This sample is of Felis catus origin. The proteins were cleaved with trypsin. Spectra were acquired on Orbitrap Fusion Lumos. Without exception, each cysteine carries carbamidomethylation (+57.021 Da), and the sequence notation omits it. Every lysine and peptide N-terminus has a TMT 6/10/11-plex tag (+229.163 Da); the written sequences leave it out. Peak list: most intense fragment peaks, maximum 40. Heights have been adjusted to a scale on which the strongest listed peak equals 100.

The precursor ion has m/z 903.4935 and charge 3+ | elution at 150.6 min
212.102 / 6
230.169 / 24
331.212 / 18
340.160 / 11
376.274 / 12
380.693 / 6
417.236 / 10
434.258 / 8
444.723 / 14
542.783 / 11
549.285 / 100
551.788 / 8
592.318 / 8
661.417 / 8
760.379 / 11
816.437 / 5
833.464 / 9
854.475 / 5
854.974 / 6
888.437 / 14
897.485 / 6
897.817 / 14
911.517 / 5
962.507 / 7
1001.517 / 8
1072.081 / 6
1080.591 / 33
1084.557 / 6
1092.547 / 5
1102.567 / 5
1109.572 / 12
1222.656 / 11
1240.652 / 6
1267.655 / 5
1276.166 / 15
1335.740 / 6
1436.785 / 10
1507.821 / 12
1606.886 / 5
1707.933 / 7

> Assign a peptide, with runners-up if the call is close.
GFDPNQLTVATLLFEGDREK, probability 99%

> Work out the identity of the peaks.
- internal-PN, 212.102
- tag ion, 230.169
- y3++, 331.212
- internal-PNQ, 340.160
- y1+, 376.274
- y5++, 417.236
- b2+, 434.258
- b3+, 549.285
- y3+, 661.417
- b5+, 760.379
- y5-NH3+, 816.437
- y5+, 833.464
- y13++, 854.475
- y13++ isotope, 854.974
- b6+, 888.437
- precursor-H2O+++, 897.485
- precursor-NH3+++, 897.817
- y6+, 962.507
- b7+, 1001.517
- y17-NH3++, 1072.081
- y17++, 1080.591
- b8-H2O+, 1084.557
- y7-NH3+, 1092.547
- b8+, 1102.567
- y7+, 1109.572
- y8+, 1222.656
- y9+, 1335.740
- y10+, 1436.785
- y11+, 1507.821
- y12+, 1606.886
- y13+, 1707.933

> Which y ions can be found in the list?
y1, y3, y5, y6, y7, y8, y9, y10, y11, y12, y13 and y17.

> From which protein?
Alkylglycerone-phosphate synthase (AGPS, A0ABI7ZJ06), residues 514 to 533.

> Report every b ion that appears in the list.
b2, b3, b5, b6, b7 and b8.

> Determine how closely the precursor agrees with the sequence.
The calculated m/z comes out at 903.4935, for an error of 0.0 ppm.